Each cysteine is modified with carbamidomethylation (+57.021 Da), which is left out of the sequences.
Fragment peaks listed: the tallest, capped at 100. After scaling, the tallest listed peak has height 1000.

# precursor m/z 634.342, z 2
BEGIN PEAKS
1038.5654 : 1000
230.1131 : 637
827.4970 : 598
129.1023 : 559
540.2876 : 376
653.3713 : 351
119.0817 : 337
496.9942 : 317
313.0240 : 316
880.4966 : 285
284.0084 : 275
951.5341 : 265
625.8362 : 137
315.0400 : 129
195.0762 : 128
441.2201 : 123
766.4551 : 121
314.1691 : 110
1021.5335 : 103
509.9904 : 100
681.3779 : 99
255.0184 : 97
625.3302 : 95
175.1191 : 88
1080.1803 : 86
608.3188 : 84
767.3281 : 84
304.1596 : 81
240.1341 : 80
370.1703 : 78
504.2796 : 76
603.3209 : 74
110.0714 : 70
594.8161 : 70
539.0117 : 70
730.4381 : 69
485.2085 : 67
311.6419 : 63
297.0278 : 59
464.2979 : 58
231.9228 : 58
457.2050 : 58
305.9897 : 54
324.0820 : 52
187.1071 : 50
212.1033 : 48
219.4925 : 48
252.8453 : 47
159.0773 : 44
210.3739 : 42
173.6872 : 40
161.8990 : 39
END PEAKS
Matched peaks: y1 +R (175.1191), y2 +Q(deam) (304.1596), y3 +H (441.2201), y4 +V (540.2876), y5 +I (653.3713), y6 +L (766.4551), y7 +N (880.4966), y8 +A (951.5341), y9 +S (1038.5654), b2 +TQ (230.1131), y9-NH3 (1021.5335), b2-H2O (212.1033), b4-H2O (370.1703), parent-H2O 2+ (625.3302), internal SA (159.0773), imm(H) (110.0714), parent-H2O 2+ isotope (625.8362)
First choice: TQSANLIVHQ(deam)R
Chance of being right: 99%
Mods: deamidation on Q10; Elemental formula: C53H90N18O18; Monoisotopic mass: 1266.6680 Da; Backbone bonds with an ion: 9 of 10

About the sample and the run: Derived from Homo sapiens. How were the ions fragmented? By HCD.